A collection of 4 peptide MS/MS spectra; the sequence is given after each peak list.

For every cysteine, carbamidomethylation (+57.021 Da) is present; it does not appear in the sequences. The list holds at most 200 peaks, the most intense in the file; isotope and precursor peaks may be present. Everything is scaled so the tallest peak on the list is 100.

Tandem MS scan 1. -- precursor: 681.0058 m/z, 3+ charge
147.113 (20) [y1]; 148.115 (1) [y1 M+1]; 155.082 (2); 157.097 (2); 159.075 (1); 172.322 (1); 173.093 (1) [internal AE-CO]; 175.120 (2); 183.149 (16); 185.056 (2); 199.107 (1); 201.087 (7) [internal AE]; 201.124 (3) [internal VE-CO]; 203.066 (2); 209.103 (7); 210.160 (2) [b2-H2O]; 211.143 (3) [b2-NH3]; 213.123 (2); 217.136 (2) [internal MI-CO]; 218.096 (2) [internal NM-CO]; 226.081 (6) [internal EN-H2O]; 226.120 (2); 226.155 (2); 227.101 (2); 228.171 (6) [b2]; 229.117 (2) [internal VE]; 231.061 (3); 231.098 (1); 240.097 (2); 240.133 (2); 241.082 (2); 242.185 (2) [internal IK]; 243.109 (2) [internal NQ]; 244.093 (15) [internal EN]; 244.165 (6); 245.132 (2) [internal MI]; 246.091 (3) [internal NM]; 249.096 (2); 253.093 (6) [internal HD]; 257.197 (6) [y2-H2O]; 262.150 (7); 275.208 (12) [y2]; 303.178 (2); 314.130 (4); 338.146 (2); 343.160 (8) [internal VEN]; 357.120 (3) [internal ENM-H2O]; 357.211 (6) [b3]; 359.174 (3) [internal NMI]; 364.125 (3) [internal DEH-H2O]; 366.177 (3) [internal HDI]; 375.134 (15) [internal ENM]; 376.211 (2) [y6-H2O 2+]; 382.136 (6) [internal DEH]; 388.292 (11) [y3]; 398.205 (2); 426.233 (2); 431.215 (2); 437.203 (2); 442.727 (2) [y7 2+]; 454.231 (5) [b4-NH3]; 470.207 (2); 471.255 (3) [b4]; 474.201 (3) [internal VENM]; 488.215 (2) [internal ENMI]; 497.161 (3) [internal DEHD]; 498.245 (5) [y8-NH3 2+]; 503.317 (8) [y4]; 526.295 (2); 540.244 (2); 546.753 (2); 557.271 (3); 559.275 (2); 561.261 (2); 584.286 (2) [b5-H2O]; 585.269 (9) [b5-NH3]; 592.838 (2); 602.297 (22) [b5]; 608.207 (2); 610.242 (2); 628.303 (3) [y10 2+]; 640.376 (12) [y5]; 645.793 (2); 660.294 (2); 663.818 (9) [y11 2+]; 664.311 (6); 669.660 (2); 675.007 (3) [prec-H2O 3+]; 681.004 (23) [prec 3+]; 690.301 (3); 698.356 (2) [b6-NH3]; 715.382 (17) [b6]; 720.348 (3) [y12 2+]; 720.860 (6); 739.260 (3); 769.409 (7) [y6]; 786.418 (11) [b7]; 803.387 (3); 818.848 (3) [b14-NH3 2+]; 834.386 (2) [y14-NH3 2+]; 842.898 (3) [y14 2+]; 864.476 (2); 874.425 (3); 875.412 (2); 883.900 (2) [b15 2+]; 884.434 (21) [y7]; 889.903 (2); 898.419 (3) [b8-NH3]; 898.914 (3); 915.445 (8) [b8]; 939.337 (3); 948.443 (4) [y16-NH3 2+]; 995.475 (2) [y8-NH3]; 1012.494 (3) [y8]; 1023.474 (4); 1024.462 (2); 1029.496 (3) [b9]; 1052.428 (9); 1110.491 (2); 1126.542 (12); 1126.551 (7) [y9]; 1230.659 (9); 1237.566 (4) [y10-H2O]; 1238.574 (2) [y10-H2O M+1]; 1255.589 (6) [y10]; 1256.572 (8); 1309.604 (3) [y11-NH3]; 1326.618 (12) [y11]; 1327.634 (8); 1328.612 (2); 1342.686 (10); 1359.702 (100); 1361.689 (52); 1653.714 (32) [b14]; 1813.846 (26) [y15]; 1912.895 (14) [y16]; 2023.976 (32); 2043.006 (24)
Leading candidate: KVENMIAENQDEHDIKK
Match confidence: 0.99
Error: +0.5 ppm | Observed mass: 2039.996 Da | Residues the ladder does not order: none

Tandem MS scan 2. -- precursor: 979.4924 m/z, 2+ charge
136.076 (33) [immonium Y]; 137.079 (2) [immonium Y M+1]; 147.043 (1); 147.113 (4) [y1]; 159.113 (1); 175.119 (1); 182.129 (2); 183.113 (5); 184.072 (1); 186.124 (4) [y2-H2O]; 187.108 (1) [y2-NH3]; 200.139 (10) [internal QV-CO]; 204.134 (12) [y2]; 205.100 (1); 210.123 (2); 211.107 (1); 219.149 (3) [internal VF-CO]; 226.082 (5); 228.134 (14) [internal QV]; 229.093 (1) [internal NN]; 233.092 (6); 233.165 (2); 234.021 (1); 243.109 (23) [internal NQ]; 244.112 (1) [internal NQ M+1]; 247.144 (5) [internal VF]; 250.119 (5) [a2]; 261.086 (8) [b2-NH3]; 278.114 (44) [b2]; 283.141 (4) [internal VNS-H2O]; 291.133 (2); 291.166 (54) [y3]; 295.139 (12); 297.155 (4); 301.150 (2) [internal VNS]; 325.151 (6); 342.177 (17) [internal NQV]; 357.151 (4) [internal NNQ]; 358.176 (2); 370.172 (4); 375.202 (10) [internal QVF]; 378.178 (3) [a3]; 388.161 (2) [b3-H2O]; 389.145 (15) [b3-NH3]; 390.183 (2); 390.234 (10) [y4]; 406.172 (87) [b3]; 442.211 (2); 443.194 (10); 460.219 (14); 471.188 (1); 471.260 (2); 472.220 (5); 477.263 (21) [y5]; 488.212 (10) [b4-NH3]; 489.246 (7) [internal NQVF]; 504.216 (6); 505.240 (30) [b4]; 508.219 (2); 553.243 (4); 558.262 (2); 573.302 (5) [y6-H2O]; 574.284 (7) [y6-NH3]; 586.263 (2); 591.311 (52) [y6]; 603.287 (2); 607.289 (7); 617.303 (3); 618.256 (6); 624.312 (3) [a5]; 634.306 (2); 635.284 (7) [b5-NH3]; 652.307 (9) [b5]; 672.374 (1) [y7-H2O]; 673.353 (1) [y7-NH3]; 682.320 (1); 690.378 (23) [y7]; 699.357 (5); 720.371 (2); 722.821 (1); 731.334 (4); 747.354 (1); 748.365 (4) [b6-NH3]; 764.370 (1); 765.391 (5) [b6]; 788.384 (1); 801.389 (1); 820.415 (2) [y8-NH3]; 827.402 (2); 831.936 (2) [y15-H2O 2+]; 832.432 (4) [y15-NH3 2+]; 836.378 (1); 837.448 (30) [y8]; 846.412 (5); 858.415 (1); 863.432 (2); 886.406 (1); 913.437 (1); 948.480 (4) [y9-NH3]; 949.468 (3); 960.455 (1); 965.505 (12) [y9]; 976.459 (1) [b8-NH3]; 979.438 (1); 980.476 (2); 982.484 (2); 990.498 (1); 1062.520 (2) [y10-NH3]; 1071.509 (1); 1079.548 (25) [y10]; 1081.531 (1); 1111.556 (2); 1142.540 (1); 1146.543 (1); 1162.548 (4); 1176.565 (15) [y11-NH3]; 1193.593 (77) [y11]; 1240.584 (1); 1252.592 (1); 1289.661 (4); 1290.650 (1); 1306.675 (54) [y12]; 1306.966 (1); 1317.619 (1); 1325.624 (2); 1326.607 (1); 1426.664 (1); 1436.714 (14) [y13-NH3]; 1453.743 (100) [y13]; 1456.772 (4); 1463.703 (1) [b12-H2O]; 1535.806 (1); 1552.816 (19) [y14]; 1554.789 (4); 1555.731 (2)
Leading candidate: YNQVFINNQFVNSVSGK
Match confidence: 0.99
Error: +0.4 ppm | Observed mass: 1956.970 Da | Residues the ladder does not order: Y1-N2

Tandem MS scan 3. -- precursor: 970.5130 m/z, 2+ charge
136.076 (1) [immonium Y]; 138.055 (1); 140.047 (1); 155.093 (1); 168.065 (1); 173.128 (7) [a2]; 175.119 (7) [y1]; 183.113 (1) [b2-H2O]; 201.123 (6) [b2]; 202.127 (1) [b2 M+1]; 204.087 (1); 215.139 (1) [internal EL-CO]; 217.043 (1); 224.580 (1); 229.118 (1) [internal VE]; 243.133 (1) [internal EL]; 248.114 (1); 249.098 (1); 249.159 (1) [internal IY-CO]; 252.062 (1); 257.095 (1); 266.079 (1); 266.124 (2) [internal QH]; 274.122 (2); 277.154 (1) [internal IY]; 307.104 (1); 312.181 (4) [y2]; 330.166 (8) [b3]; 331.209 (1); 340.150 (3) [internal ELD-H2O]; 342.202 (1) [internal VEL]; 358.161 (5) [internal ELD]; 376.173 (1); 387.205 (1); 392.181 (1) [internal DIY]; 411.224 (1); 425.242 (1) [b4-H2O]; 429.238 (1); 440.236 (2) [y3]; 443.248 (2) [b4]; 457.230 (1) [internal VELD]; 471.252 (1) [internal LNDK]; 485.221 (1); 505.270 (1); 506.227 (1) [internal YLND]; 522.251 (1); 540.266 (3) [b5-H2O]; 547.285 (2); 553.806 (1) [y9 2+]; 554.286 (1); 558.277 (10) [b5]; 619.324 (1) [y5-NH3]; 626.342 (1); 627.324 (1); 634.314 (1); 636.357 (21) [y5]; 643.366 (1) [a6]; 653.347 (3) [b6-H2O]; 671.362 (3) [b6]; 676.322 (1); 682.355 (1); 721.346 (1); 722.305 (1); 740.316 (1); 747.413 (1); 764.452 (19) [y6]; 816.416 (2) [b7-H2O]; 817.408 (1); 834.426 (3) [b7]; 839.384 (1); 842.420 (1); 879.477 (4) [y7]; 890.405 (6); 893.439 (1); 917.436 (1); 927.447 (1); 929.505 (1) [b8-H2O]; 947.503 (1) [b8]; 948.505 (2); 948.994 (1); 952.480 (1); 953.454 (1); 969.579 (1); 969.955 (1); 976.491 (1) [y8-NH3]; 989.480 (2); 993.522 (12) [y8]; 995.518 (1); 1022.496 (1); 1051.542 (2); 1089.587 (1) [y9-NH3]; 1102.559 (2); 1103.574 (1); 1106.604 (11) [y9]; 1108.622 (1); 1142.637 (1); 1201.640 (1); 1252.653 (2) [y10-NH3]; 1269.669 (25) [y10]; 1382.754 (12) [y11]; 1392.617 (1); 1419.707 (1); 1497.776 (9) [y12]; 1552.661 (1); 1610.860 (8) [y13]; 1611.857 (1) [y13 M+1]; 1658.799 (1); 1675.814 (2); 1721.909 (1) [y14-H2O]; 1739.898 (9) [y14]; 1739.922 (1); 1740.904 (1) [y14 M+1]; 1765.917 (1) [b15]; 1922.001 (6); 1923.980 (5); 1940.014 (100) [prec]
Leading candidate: TVELDIYLNDKPVQHR
Match confidence: 0.99
Error: -2.5 ppm | Observed mass: 1939.011 Da | Residues the ladder does not order: T1-V2, P12-V13

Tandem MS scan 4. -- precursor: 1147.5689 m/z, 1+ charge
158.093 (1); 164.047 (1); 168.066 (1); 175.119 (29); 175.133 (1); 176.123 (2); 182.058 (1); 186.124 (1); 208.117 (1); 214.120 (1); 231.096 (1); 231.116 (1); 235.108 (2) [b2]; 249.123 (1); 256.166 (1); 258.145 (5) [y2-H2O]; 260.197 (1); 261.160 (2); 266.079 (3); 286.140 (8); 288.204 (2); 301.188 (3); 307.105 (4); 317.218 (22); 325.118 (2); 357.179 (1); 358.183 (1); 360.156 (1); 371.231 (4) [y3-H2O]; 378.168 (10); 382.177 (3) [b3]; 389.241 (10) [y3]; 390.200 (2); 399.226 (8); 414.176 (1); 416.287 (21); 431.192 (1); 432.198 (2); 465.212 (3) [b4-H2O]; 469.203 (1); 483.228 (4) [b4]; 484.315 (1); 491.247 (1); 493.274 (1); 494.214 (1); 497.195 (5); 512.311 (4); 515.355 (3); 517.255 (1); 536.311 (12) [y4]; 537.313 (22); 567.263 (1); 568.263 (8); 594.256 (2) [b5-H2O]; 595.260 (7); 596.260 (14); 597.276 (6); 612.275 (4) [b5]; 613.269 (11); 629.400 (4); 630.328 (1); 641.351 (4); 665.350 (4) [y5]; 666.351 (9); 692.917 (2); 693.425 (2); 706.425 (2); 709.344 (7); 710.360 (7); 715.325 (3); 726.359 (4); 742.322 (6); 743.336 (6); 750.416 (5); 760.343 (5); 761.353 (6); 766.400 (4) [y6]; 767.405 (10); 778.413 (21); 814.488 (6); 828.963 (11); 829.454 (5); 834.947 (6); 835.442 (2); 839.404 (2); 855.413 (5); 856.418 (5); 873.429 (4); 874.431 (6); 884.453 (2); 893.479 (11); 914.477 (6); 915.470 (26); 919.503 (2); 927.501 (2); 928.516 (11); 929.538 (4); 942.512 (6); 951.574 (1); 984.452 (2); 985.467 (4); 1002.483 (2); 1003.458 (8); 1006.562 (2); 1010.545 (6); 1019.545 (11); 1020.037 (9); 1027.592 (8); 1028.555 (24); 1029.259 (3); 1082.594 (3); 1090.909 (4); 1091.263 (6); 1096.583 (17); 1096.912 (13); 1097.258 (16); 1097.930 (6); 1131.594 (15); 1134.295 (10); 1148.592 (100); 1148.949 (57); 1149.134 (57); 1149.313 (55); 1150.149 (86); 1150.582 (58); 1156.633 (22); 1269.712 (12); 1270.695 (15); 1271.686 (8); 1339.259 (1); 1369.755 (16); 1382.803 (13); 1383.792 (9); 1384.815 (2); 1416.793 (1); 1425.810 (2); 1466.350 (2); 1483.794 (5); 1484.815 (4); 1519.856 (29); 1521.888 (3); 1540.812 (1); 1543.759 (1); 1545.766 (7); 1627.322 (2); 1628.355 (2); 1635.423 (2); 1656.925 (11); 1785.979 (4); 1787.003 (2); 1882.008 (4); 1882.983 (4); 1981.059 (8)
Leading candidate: YAFTEFLEK
Match confidence: 0.90
Error: +1.7 ppm | Observed mass: 1146.562 Da | Residues the ladder does not order: Y1-A2, L7-K9

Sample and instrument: Sample source (organism): Nematostella vectensis. The study compares proteomes, especially toxin abundances, across life stages of the sea anemone Nematostella vectensis. Unfertilized eggs (4 replicates) were re-run separately from other stages to avoid carry-over of abundant adult toxins, and one adult female sample was re-run for comparability with the earlier dataset. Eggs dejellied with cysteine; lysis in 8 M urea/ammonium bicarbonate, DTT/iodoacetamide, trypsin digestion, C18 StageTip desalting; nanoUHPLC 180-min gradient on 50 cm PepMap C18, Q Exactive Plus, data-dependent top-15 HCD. Proteins were proteolysed with trypsin. Where isotope peaks gave a fragment's charge, it was converted to its singly charged m/z.